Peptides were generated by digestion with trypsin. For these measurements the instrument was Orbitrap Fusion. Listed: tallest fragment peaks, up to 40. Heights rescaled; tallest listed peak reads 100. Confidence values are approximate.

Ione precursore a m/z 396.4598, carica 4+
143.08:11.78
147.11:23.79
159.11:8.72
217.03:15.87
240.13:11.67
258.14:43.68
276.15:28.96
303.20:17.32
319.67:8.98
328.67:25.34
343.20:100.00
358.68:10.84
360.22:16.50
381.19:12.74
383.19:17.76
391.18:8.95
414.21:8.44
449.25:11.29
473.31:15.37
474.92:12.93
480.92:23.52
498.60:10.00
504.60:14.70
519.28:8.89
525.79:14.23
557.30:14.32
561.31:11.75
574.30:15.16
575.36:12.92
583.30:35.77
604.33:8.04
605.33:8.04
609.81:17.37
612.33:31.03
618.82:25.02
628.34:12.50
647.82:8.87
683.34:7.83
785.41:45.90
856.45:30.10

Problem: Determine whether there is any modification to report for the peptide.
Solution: Negative.

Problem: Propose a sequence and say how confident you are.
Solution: AAGIRTELDHKDEK
P(correct): 99%

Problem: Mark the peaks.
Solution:
147.11: y1
276.15: y2
391.18: y3
519.28: y4
328.67: y5 2+
480.92: y12 3+
504.60: y13 3+
143.08: b2
258.14: y2-H2O
319.67: y5-H2O 2+
381.19: internal-DHK

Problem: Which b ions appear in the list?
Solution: b2.